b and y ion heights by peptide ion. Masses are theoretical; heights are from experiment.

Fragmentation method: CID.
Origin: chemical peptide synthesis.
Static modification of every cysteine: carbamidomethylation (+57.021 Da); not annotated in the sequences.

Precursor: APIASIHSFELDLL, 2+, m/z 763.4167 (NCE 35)
245.186	22	y_2
282.181	16	b_3
353.218	10	b_4
360.213	18	y_3
389.216	1	b_8²⁺
440.250	5	b_5
462.751	1	b_9²⁺
473.297	20	y_4
487.253	1	y_8²⁺
527.272	27	b_10²⁺
553.334	10	b_6
583.814	55	b_11²⁺
587.311	1	y_10²⁺
602.340	15	y_5
641.327	999	b_12²⁺
690.393	32	b_7
697.869	665	b_13²⁺
727.898	12	y_13²⁺
749.408	7	y_6
777.425	12	b_8
836.440	8	y_7
924.494	51	b_9
973.499	24	y_8
1053.536	108	b_10
1086.583	11	y_9
1166.620	198	b_11
1173.615	30	y_10
1244.652	29	y_11
1281.647	218	b_12
1357.736	7	y_12
1394.731	12	b_13

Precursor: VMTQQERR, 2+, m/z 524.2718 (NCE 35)
175.119	725	y_1
231.116	24	b_2
331.220	915	y_2
332.164	165	b_3
409.217	144	y_6²⁺
437.216	103	b_7²⁺
474.738	293	y_7²⁺
588.281	477	b_5
588.321	477	y_4
716.380	26	y_5
717.324	167	b_6
817.427	32	y_6
873.425	999	b_7
948.468	2	y_7

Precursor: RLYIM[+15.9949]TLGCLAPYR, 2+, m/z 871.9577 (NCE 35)
270.192	7	b_2
338.182	33	y_2
433.256	84	b_3
435.235	351	y_3
454.257	164	b_7²⁺
475.250	34	y_8²⁺
506.272	188	y_4
546.340	95	b_4
599.291	54	y_10²⁺
619.325	219	b_10²⁺
619.356	219	y_5
654.844	64	b_11²⁺
655.833	112	y_11²⁺
693.375	105	b_5
737.365	96	y_12²⁺
779.387	231	y_6
793.907	256	y_13²⁺
794.423	480	b_6
836.408	388	y_7
907.507	88	b_7
949.492	262	y_8
964.528	104	b_8
1050.540	276	y_9
1124.559	157	b_9
1197.575	131	y_10
1237.643	237	b_10
1308.680	999	b_11
1310.660	118	y_11
1405.733	18	b_12
1473.723	63	y_12
1568.796	281	b_13
1586.807	199	y_13